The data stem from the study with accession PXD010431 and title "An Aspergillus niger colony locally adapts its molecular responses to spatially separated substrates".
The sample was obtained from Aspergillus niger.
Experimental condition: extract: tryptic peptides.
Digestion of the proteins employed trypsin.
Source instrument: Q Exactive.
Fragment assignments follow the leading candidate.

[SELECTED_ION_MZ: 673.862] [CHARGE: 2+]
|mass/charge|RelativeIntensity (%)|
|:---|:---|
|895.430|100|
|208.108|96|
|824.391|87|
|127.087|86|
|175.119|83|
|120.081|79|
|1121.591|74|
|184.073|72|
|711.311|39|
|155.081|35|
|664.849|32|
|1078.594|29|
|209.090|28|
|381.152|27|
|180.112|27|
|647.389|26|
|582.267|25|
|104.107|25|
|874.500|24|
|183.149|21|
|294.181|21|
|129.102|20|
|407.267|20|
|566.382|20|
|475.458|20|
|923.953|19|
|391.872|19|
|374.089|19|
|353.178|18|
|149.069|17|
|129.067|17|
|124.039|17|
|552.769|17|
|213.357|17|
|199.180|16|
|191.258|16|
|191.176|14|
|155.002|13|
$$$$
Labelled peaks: 175.12 y1 +R, 582.27 y4 +MFE, 711.31 y5 +E, 824.39 y6 +L, 895.43 y7 +A, 1121.59 y9 +LL, 208.11 b2-H2O, 209.09 b2-NH3, 664.85 precursor-H2O²⁺, 120.08 imm. F
Proposed sequence: QPLLALEMFER [0.99]
Modified residues: none | Formula: C61H99N15O17S | Calculated mass: 1345.7064 Da | Matched intensity: 48% | Bonds covered: 6 of 10 | Neutral mass: 1345.709 Da | Specificity: one end was not made by the enzyme | Order not shown by the fragments: Q1-P2, M8-E10